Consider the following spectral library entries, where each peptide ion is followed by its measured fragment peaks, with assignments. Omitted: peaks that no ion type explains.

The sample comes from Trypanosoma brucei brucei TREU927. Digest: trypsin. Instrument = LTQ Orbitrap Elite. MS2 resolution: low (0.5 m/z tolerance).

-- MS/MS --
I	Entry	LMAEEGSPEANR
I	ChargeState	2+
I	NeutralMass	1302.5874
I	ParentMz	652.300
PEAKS
- (217.17,13.44) a2
- (245.07,20.45) b2
- (289.24,7.96) y2
- (316.12,11.55) b3
- (360.18,11.88) y3
- (445.19,13.18) b4
- (530.35,34.38) y10^2
- (556.25,7.34) b5-H2O
- (574.24,25.85) b5
- (586.31,100.00) y5
- (587.30,32.45) y5 M+1
- (631.33,11.77) b6
- (643.29,23.38) prec-H2O^2
- (673.38,25.32) y6
- (700.31,15.52) b7-H2O
- (718.38,21.12) b7
- (730.37,85.69) y7
- (731.38,26.42) y7 M+1
- (859.42,43.16) y8
- (860.52,13.64) y8 M+1
- (988.50,24.28) y9
- (989.54,6.63) y9 M+1
- (1059.54,49.85) y10
- (1060.52,20.96) y10 M+1
Est. probability: 99%

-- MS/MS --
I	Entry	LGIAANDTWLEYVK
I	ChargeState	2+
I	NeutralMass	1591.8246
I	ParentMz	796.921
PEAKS
- (355.21,14.90) b4
- (398.21,20.18) a5
- (409.17,51.70) y3
- (523.38,20.36) b6-NH3
- (538.30,42.68) y4
- (651.37,30.52) y5
- (655.38,24.89) b7
- (711.98,27.63) y12^2
- (837.49,36.47) y6
- (938.53,38.96) y7
- (939.57,12.62) y7 M+1
- (1053.62,39.10) y8
- (1054.62,20.11) y8 M+1
- (1167.57,100.00) y9
- (1168.57,39.59) y9 M+1
- (1238.62,68.27) y10
- (1239.61,49.29) y10 M+1
- (1309.66,56.49) y11
- (1310.68,28.38) y11 M+1
Est. probability: 99%

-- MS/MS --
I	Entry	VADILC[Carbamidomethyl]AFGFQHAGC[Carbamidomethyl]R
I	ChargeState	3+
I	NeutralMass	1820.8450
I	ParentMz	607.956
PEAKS
- (286.09,12.47) b3
- (371.25,6.18) a4
- (399.25,6.85) b4
- (438.20,4.31) y7^2
- (466.67,5.07) y8^2
- (512.32,5.83) b5
- (540.39,9.58) y9^2
- (575.10,2.46) y15^3
- (575.97,13.96) y10^2
- (656.03,66.36) y11^2
- (712.56,67.58) y12^2
- (769.10,14.65) y13^2
- (826.62,100.00) y14^2
- (862.21,18.82) y15^2
- (890.60,2.26) b8
Est. probability: 99%